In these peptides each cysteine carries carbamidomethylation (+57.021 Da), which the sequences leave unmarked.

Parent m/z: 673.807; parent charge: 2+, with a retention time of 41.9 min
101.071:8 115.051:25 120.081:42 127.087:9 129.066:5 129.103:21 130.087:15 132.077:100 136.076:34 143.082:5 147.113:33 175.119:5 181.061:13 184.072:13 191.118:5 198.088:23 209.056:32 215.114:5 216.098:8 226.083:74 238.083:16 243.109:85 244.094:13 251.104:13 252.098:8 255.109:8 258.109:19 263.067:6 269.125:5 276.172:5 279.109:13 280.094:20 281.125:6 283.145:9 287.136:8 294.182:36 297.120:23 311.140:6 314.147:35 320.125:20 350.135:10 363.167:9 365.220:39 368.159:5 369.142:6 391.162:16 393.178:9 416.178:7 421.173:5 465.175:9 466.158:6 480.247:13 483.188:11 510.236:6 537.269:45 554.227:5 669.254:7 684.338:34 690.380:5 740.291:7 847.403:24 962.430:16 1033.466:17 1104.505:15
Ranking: {"NQAADYFGDAFK": "99%"}
Molecular formula: C61H83N15O20
Matched intensity: 64%
Bonds covered: 10 of 11
Protein match: Programmed cell death 6-interacting protein (PDCD6IP, Q8WUM4)
Neutral mass: 1345.599 Da
Ions assigned: {"imm(Q)": 101.071, "imm(F)": 120.081, "y(1)-H2O": 129.103, "y(1)-NH3": 130.087, "imm(Y)": 136.076, "internal AA": 143.082, "y(1)": 147.113, "a(2)": 215.114, "b(2)-NH3": 226.083, "b(2)": 243.109, "internal GDA": 244.094, "internal AAD": 258.109, "y(2)-H2O": 276.172, "internal YF-CO": 283.145, "y(2)": 294.182, "b(3)-NH3": 297.120, "internal YF": 311.140, "b(3)": 314.147, "internal FGD": 320.125, "internal ADY": 350.135, "y(3)": 365.220, "b(4)-NH3": 368.159, "internal FGDA": 391.162, "internal AADY": 421.173, "y(4)": 480.247, "b(5)-NH3": 483.188, "y(5)": 537.269, "y(6)": 684.338, "y(7)": 847.403, "y(8)": 962.430, "y(9)": 1033.466, "y(10)": 1104.505}

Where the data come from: The origin of the sample is Homo sapiens. Conditions of this sample: clinical group: histologically normal; time: adult; material: CD4+ T cells; extract: basic reversed-phase peptide fractionation; method: basic reversed-phase fractionation, LTQ Orbitrap Velos; fraction: 04. Fragmentation by HCD.